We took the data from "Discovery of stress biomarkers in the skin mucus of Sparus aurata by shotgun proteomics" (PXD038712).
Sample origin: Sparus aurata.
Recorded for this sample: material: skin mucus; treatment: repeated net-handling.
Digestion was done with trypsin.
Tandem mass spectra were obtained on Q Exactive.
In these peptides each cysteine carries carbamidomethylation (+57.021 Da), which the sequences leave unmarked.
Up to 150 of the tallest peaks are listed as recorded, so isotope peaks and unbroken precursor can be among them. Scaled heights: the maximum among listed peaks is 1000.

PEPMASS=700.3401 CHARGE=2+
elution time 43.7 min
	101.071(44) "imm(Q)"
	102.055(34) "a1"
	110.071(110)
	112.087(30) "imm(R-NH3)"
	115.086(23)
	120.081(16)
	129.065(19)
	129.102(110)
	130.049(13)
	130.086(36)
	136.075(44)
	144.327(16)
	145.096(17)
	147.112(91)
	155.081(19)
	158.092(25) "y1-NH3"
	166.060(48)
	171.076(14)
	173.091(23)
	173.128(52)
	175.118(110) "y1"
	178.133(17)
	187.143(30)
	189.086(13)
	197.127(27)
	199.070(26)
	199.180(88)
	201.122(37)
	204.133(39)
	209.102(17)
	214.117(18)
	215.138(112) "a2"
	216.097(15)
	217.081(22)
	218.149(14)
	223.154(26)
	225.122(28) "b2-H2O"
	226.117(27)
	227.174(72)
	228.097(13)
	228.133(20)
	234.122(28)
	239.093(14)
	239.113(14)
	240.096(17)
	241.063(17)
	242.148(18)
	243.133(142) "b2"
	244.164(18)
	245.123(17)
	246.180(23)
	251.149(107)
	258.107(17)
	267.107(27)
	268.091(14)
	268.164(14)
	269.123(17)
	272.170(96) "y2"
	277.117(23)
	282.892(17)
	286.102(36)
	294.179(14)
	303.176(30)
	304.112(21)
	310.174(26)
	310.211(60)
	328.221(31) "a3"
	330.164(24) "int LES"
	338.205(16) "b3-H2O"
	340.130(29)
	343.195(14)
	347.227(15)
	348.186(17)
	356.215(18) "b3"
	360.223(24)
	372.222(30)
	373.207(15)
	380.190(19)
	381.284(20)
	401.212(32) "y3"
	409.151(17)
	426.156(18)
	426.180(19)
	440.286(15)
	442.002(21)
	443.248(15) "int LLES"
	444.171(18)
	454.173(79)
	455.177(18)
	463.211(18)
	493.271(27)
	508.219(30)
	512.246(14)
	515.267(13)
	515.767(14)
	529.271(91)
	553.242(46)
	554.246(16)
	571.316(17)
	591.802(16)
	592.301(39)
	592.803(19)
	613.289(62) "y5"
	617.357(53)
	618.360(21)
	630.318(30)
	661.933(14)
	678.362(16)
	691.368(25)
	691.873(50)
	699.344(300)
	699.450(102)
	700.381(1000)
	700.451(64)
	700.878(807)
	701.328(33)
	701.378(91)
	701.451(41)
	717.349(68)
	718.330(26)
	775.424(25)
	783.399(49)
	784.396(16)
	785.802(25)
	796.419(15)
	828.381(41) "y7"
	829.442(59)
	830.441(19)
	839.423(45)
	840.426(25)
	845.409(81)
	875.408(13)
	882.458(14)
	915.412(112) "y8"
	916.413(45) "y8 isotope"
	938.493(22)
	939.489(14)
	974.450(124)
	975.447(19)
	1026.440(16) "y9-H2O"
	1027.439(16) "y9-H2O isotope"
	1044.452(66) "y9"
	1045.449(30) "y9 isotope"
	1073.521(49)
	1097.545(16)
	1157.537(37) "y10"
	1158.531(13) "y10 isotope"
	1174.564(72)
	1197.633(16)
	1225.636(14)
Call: ELLESQSPDEPR (confidence 99%)
Mods: none
Precursor mass error: +2.1 ppm
Explained intensity: 17%
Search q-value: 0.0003
Protein: Eukaryotic translation initiation factor 4 gamma 3 (EIF4G3, A0A671YG19)
Residues: 1365-1376
Species: Sparus aurata
Observed mass: 1398.666 Da
Stretches of unproven order: E1-L2, Q6-S7, P8-D9